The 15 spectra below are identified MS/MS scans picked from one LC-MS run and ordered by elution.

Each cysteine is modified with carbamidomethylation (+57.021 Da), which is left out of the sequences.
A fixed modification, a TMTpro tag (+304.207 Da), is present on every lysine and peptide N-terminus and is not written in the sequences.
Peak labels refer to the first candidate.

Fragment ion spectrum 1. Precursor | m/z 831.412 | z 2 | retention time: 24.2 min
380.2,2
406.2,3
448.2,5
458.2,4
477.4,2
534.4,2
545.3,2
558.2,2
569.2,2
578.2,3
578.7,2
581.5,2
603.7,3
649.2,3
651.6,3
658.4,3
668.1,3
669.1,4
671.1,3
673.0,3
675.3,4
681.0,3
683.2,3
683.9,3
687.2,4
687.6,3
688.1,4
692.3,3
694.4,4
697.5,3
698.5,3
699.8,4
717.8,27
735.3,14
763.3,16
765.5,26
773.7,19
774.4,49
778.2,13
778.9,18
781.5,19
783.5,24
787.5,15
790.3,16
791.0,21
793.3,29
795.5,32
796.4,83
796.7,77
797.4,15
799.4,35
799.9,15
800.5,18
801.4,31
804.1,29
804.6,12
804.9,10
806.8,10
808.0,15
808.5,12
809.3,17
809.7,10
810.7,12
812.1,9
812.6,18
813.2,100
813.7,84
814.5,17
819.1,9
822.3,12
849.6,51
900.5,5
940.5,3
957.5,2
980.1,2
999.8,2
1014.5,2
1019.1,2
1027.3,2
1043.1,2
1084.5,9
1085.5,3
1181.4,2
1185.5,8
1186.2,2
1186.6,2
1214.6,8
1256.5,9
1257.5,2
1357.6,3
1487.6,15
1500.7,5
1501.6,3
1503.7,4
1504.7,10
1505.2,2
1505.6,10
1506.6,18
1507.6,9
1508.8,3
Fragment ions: 448.2 [y4], 1084.5 [y12], 1185.5 [y13 +T], 1256.5 [y14 +A], 406.2 [b1 +T], 477.4 [b2 +A], 578.2 [b3 +T], 692.3 [b5 +GG], 763.3 [b6 +A], 900.5 [b7 +H], 957.5 [b8 +G], 1014.5 [b9 +G], 1214.6 [b11 +AE], 1487.6 [b14 +TGD], 735.3 [a6], 822.3 [prec-H2O^2], 1257.5 [y14 iso1]
Proposed peptide: TATGGAHGGAETGDR (confidence 90%)

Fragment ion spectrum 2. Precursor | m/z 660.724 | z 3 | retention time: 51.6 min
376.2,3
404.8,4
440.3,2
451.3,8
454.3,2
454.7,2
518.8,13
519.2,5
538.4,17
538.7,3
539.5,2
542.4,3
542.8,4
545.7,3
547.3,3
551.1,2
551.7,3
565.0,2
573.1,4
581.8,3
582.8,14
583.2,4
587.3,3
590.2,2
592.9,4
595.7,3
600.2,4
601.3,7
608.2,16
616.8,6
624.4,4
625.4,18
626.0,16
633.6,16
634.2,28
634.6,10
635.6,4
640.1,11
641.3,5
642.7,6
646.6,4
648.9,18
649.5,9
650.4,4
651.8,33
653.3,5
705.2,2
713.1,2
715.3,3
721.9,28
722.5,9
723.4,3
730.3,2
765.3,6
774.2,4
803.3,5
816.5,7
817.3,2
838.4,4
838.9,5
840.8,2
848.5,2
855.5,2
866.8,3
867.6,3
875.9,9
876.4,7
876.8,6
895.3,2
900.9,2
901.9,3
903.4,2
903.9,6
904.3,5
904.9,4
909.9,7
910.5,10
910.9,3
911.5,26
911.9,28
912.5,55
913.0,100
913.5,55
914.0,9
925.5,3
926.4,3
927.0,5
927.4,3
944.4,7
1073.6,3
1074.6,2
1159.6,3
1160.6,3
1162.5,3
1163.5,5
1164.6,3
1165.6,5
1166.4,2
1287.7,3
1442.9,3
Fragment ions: 451.3 [y1 +K], 538.4 [y2 +S], 653.3 [y3 +D], 816.5 [y4 +Y], 944.4 [y5 +Q], 1073.6 [y6 +E], 376.2 [b1 +A], 518.8 [b4^2 +KVE], 582.8 [b5^2 +Q], 1442.9 [b7 +YD], 721.9 [b7^2], 817.3 [y4 iso1], 1074.6 [y6 iso1]
Proposed peptide: AKVEQYDSK (confidence 90%)

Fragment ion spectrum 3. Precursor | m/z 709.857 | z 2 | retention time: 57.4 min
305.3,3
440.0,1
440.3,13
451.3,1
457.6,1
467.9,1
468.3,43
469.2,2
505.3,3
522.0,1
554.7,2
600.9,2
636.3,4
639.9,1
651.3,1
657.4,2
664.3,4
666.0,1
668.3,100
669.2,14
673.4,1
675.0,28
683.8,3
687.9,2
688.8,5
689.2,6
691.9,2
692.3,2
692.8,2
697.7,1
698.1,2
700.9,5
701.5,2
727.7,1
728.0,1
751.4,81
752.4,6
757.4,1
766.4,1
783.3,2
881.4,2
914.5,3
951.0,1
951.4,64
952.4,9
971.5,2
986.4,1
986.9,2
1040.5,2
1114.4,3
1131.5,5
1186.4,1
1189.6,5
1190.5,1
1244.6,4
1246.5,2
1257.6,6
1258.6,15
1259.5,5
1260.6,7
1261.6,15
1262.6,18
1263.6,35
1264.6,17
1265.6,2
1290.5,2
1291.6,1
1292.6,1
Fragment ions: 505.3 [y4], 668.3 [y5 +Y], 783.3 [y6 +D], 951.4 [y8 +PA], 468.3 [b1 +Y], 636.3 [b3 +PA], 751.4 [b4 +D], 914.5 [b5 +Y], 971.5 [b6 +G], 1131.5 [b7 +C], 1244.6 [b8 +I], 1114.4 [b7-NH3], 440.3 [a1], 700.9 [prec-H2O^2], 469.2 [b1 iso1], 669.2 [y5 iso1], 752.4 [b4 iso1], 952.4 [y8 iso1]
Proposed peptide: YPADYGCIR (confidence 99%)

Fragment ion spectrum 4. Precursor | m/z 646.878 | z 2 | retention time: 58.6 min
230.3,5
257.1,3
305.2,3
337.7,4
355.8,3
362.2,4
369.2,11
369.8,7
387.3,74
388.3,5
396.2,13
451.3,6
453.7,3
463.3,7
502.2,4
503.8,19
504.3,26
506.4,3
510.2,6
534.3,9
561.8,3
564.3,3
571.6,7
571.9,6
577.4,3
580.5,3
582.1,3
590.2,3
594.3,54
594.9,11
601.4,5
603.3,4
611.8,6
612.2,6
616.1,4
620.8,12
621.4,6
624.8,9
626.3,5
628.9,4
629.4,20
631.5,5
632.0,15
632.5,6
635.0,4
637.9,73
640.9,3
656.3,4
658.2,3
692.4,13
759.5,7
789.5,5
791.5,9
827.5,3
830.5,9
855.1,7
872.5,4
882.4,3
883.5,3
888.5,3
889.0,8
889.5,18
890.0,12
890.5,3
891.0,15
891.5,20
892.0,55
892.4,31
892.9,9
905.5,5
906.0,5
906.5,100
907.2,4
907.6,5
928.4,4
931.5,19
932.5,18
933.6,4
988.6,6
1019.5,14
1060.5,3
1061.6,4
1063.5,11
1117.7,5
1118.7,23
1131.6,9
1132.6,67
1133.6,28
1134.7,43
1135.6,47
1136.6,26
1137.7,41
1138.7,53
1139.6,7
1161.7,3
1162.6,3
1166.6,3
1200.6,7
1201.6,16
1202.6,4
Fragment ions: 387.3 [y3 +LVR], 502.2 [y4 +D], 601.4 [y5 +V], 759.5 [y7 +SA], 830.5 [y8 +A], 931.5 [y9 +T], 362.2 [b1 +G], 463.3 [b2 +T], 534.3 [b3 +A], 621.4 [b4 +S], 692.4 [b5 +A], 791.5 [b6 +V], 906.5 [b7 +D], 1019.5 [b8 +L], 1118.7 [b9 +V], 369.2 [y3-H2O], 888.5 [b7-H2O], 506.4 [a3], 637.9 [prec-H2O^2], 388.3 [y3 iso1]
Proposed peptide: GTASAVDLVR (confidence 99%)

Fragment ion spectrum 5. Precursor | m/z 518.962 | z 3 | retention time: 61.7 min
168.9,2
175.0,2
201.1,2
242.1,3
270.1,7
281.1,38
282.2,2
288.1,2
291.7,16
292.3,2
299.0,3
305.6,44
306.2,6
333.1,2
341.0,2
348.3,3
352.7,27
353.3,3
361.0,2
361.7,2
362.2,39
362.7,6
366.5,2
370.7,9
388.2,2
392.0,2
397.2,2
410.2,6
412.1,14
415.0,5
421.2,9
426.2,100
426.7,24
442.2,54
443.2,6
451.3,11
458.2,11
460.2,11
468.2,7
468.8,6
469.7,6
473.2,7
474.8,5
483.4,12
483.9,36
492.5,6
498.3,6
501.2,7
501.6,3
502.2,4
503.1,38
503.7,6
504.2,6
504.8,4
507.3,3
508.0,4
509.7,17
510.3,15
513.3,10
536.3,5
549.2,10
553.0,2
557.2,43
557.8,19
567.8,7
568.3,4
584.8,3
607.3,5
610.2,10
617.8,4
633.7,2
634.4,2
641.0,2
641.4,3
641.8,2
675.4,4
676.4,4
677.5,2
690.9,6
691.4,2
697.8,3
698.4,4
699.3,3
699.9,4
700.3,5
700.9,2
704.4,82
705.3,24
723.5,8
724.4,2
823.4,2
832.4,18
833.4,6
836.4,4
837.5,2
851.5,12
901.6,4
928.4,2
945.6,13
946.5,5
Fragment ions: 175.0 [y1 +R], 421.2 [y3 +FV], 536.3 [y4 +D], 607.3 [y5 +A], 704.4 [y6 +P], 352.7 [y6^2], 832.4 [y7 +Q], 945.6 [y8 +L], 473.2 [y8^2], 557.2 [y10^2 +PA], 442.2 [b1 +H], 305.6 [b3^2 +PA], 723.5 [b4 +L], 362.2 [b4^2], 851.5 [b5 +Q], 426.2 [b5^2], 474.8 [b6^2 +P], 510.3 [b7^2 +A], 567.8 [b8^2 +D], 641.4 [b9^2 +F], 690.9 [b10^2 +V], 513.3 [prec-H2O^3], 443.2 [b1 iso1], 705.3 [y6 iso1], 724.4 [b4 iso1], 833.4 [y7 iso1], 946.5 [y8 iso1]
Proposed peptide: HPALQPADFVR (confidence 99%)

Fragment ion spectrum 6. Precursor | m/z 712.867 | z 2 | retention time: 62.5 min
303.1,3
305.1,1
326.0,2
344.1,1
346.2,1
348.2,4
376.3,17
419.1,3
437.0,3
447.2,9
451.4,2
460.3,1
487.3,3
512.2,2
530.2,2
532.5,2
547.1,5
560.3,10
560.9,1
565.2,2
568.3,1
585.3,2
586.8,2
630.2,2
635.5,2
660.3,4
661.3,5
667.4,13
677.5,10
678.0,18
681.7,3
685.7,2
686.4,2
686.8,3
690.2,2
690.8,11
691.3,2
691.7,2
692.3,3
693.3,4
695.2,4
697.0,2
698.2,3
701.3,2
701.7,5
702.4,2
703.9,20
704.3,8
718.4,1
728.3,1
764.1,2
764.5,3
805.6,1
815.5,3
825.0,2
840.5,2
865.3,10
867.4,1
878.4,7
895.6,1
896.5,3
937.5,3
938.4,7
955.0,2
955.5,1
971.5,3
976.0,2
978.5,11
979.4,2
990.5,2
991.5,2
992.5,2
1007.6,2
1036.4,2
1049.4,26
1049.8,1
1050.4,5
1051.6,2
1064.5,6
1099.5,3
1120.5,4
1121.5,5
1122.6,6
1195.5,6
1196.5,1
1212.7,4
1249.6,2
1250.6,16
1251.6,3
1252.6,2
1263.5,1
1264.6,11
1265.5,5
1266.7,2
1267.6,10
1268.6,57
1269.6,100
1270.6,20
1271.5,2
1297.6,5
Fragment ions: 547.1 [y4], 865.3 [y7 +TGC], 978.5 [y8 +L], 1049.4 [y9 +A], 376.3 [b1 +A], 447.2 [b2 +A], 560.3 [b3 +L], 661.3 [b4 +T], 878.4 [b6 +GC], 1064.5 [b7 +W], 1121.5 [b8 +G], 1250.6 [b9 +E], 530.2 [y4-NH3], 690.2 [y5-NH3], 348.2 [a1], 703.9 [prec-H2O^2], 979.4 [y8 iso1], 1251.6 [b9 iso1]
Proposed peptide: AALTGCWGER (confidence 99%)

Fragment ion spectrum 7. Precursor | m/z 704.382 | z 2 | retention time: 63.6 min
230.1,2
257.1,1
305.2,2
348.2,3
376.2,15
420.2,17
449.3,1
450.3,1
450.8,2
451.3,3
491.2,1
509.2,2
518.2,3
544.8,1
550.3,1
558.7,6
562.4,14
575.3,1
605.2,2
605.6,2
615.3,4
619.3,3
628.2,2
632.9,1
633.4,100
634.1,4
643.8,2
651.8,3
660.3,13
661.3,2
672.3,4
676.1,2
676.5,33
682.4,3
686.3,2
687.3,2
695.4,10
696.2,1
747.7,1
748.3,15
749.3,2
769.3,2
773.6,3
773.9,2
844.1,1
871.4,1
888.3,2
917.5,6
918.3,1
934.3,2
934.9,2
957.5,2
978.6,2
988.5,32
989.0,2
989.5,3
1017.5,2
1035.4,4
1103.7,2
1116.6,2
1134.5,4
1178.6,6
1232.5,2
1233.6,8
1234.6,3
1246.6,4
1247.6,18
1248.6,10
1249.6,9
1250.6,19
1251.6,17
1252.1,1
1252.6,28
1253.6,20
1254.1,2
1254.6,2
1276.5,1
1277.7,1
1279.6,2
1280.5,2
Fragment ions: 660.3 [y5], 917.5 [y8 +GAE], 988.5 [y9 +A], 420.2 [b1 +D], 619.3 [b4 +AGA], 748.3 [b5 +E], 934.3 [b6 +W], 1035.4 [b7 +T], 1134.5 [b8 +V], 1233.6 [b9 +V], 1116.6 [b8-H2O], 695.4 [prec-H2O^2], 661.3 [y5 iso1], 749.3 [b5 iso1], 918.3 [y8 iso1], 1234.6 [b9 iso1]
Proposed peptide: DAGAEWTVVR (confidence 99%)

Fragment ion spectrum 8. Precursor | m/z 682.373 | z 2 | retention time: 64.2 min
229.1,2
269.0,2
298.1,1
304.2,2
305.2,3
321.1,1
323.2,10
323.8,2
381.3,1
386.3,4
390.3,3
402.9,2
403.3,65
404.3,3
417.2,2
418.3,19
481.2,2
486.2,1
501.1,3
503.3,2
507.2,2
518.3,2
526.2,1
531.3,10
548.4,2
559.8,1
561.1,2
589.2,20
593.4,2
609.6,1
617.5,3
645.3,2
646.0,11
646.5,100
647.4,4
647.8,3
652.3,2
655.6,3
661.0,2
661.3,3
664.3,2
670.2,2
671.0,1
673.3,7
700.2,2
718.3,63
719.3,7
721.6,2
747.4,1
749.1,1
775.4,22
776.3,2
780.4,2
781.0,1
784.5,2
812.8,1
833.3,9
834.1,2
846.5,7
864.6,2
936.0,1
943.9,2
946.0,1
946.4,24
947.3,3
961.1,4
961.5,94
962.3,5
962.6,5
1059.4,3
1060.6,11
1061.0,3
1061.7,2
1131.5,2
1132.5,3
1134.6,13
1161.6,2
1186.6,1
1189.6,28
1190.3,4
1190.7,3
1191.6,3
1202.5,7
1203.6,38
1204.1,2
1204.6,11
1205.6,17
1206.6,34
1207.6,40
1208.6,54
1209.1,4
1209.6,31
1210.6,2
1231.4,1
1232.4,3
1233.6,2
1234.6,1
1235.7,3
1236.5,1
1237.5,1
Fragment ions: 403.3 [y3 +VER], 518.3 [y4 +D], 589.2 [y5 +A], 718.3 [y6 +E], 833.3 [y7 +D], 417.2 [y7^2], 946.4 [y8 +L], 418.3 [b1 +L], 531.3 [b2 +L], 646.5 [b3 +D], 775.4 [b4 +E], 846.5 [b5 +A], 961.5 [b6 +D], 1060.6 [b7 +V], 1189.6 [b8 +E], 386.3 [y3-NH3], 501.1 [y4-NH3], 390.3 [a1], 404.3 [y3 iso1], 647.4 [b3 iso1], 719.3 [y6 iso1], 776.3 [b4 iso1], 834.1 [y7 iso1], 947.3 [y8 iso1]
Proposed peptide: LLDEADVER (confidence 99%)

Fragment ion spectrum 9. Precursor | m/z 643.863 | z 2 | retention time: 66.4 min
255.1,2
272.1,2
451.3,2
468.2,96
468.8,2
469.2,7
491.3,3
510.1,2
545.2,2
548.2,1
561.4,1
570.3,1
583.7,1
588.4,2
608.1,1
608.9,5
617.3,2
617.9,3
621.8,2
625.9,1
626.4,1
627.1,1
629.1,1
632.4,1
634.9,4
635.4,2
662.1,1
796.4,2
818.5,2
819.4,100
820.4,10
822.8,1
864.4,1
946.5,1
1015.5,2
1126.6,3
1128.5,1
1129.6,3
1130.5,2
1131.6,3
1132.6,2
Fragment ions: 272.1 [y2 +PR], 468.2 [y4 +PV], 491.3 [b1 +W], 819.4 [b5], 1015.5 [b7 +PV], 634.9 [prec-H2O^2], 820.4 [b5 iso1]
Proposed peptide: WGVGDPVPR (confidence 99%)

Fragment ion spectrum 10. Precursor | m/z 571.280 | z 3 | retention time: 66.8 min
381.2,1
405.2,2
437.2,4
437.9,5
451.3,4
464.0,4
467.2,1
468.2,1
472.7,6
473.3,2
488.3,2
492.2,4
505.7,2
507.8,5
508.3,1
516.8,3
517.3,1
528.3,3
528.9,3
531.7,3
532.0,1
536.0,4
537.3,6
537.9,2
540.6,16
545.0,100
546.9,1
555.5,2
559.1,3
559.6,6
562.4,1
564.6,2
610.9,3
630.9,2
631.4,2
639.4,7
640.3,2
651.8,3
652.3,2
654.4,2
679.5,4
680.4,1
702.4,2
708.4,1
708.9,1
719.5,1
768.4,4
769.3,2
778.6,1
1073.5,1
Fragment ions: 405.2 [y3 +TER], 492.2 [y4 +S], 639.4 [y5 +F], 768.4 [y6 +E], 472.7 [b6^2], 610.9 [b8^2 +EF], 654.4 [b9^2 +S], 528.3 [b7-H2O^2], 640.3 [y5 iso1], 769.3 [y6 iso1]
Proposed peptide: YSFNGAEFSTER (confidence 90%)

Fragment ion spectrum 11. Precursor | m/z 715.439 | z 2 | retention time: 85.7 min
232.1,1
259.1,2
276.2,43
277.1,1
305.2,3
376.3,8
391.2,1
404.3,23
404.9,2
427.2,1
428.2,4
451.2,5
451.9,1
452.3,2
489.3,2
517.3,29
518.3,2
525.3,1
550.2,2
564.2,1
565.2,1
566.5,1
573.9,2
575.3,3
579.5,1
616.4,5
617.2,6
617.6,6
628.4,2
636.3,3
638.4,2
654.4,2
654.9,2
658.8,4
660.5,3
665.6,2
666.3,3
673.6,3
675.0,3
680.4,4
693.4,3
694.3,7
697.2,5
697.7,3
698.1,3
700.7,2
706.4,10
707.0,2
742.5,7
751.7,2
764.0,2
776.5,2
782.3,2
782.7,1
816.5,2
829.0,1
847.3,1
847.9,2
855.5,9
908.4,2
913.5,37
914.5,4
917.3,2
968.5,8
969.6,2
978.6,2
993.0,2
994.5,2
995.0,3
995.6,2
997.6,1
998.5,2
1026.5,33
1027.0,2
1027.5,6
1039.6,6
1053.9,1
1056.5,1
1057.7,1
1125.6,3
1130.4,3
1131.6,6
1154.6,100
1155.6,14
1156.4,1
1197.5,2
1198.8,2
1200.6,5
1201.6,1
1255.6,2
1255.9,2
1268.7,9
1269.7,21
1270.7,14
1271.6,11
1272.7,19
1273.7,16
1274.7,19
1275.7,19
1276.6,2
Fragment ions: 276.2 [y2 +TR], 575.3 [y5 +LAD], 913.5 [y8 +PQL], 1026.5 [y9 +L], 404.3 [b1 +V], 517.3 [b2 +L], 742.5 [b4 +PQ], 855.5 [b5 +L], 968.5 [b6 +L], 1039.6 [b7 +A], 1154.6 [b8 +D], 376.3 [a1], 706.4 [prec-H2O^2], 518.3 [b2 iso1], 914.5 [y8 iso1], 969.6 [b6 iso1], 1155.6 [b8 iso1]
Proposed peptide: VLPQLLADTR (confidence 99%)

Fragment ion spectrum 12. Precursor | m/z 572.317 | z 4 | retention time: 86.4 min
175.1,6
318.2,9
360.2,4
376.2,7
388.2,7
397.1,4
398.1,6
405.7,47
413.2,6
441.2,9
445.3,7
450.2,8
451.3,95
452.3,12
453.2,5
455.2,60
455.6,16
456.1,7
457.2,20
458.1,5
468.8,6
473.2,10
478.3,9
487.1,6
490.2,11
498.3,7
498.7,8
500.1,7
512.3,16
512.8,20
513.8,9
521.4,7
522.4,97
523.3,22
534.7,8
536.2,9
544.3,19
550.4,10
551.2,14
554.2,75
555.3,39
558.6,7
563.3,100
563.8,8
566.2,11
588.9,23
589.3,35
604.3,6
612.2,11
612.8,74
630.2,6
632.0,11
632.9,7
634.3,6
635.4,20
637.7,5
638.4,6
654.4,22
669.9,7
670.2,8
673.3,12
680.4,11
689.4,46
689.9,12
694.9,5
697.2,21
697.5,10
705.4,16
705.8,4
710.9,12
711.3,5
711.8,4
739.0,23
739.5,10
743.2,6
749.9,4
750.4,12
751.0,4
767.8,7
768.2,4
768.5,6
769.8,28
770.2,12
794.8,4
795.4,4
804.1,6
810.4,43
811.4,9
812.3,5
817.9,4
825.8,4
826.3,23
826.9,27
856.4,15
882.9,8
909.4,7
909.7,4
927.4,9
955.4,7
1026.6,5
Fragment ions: 451.3 [y1 +K], 522.4 [y2 +A], 635.4 [y3 +L], 318.2 [y3^2], 632.0 [y9^2], 689.4 [y10^2 +D], 739.0 [y11^2 +V], 810.4 [b5], 405.7 [b5^2], 455.2 [b6^2 +V], 634.3 [b9^2 +DQD], 669.9 [b10^2 +A], 705.4 [b11^2 +A], 769.8 [b12^2 +E], 882.9 [b14^2 +IL], 452.3 [y1 iso1], 523.3 [y2 iso1], 811.4 [b5 iso1]
Proposed peptide: GGDYLVDQDAAEILAK (confidence 99%)

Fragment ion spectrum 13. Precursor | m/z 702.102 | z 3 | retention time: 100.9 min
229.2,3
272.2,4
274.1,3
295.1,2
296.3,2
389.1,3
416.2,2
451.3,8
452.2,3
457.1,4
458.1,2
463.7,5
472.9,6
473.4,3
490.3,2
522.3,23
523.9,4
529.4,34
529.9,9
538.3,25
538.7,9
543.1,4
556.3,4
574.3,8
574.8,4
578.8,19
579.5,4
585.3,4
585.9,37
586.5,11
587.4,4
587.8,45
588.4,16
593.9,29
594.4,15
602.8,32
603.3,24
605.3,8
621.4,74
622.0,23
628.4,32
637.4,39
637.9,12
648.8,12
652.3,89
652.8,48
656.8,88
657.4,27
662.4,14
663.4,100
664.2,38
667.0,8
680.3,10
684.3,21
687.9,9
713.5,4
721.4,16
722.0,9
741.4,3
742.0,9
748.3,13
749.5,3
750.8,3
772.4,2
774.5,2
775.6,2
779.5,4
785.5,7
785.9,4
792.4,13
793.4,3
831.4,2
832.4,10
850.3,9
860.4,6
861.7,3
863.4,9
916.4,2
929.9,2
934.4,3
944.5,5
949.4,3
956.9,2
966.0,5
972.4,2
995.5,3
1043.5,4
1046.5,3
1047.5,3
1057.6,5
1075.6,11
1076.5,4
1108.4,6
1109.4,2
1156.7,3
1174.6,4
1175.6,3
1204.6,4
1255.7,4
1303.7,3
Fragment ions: 451.3 [y1 +K], 663.4 [y3 +PD], 792.4 [y4 +E], 863.4 [y5 +A], 934.4 [y6 +A], 637.4 [y9^2 +LLL], 831.4 [b5], 944.5 [b6 +L], 1057.6 [b7 +L], 529.4 [b7^2], 585.9 [b8^2 +L], 621.4 [b9^2 +A], 656.8 [b10^2 +A], 721.4 [b11^2 +E], 774.5 [y4-H2O]
Proposed peptide: ITAQLLLLAAEPDK (confidence 90%)

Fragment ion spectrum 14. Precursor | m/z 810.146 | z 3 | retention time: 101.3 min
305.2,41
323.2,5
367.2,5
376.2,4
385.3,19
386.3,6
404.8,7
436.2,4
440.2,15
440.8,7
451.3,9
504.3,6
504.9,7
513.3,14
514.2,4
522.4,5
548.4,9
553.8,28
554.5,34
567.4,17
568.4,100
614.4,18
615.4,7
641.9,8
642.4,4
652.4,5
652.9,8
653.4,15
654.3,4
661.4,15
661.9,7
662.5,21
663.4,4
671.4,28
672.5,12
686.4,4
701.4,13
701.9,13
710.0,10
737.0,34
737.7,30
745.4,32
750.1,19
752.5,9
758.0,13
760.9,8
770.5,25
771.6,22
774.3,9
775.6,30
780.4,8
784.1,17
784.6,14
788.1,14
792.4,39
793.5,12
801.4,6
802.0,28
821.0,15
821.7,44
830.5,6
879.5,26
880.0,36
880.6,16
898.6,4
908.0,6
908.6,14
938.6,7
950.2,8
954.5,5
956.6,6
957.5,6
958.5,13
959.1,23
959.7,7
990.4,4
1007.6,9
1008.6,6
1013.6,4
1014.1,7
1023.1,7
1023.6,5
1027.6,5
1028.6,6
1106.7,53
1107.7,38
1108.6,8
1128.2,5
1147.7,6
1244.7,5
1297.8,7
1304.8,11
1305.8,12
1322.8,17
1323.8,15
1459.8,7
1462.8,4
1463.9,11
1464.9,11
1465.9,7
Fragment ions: 385.3 [y3 +PLR], 513.3 [y4 +Q], 614.4 [y5 +T], 671.4 [y6 +G], 770.5 [y7 +V], 956.6 [y9 +SV], 1027.6 [y10 +A], 1322.8 [y13 +PVV], 661.9 [y13^2], 775.6 [y15^2 +QV], 661.4 [b4], 1007.6 [b7 +FAQ], 1106.7 [b8 +V], 701.4 [b11^2 +PVV], 737.0 [b12^2 +A], 908.0 [b16^2], 958.5 [b17^2 +T], 367.2 [y3-H2O], 752.5 [y7-H2O], 938.6 [y9-H2O], 1305.8 [y13-NH3], 652.9 [y13-H2O^2], 802.0 [y16-H2O^2], 821.0 [b14-H2O^2], 1013.6 [b18-H2O^2], 879.5 [b6 or b15^2], 386.3 [y3 iso1], 514.2 [y4 iso1], 615.4 [y5 iso1], 672.5 [y6 iso1], 1008.6 [b7 iso1], 1107.7 [b8 iso1], 1323.8 [y13 iso1]
Proposed peptide: LTAAFAQVPVVASVVGTQPLR (confidence 99%)

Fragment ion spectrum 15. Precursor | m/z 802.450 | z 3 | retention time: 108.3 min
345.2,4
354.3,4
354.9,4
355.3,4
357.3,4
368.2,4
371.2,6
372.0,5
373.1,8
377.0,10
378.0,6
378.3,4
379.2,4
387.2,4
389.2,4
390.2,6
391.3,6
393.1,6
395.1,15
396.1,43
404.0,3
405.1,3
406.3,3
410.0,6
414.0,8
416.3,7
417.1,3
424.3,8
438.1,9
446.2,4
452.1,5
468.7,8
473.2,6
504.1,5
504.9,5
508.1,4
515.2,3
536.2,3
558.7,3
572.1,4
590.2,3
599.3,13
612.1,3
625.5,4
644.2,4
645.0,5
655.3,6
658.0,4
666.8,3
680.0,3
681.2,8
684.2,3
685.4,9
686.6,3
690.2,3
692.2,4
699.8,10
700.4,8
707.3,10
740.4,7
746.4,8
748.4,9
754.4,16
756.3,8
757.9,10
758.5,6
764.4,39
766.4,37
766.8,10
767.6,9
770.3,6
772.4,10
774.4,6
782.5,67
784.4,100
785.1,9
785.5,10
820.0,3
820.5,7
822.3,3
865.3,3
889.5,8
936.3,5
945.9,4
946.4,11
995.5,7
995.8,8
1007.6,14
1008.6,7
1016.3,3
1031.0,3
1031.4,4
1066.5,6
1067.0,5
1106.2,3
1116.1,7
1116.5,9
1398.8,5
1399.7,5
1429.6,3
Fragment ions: 345.2 [y3 +AVR], 416.3 [y4 +A], 515.2 [y5 +V], 685.4 [y7 +GL], 1398.8 [y13], 699.8 [y13^2], 820.5 [y16^2 +VAA], 406.3 [b1 +T], 766.4 [b5], 1007.6 [b8 +VAA], 889.5 [b15^2], 946.4 [b16^2 +L], 1116.5 [b20^2], 748.4 [b5-H2O], 378.3 [a1], 1008.6 [b8 iso1], 1399.7 [y13 iso1]
Proposed peptide: TSDASVAAPLFDLQGLVAAVR (confidence 90%)

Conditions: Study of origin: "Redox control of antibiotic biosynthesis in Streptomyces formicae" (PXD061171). The origin of the sample is Streptomyces formicae. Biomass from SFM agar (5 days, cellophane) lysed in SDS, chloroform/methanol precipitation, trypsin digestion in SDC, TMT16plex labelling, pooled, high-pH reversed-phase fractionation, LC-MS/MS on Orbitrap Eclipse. Sample details: material: whole-cell biomass; medium: SFM agar; time: 5 days growth. Proteolysis was carried out with trypsin. The peptide ions were fragmented by CID; the mass spectrometer was Orbitrap Eclipse. Fragment tolerance: 0.5 m/z.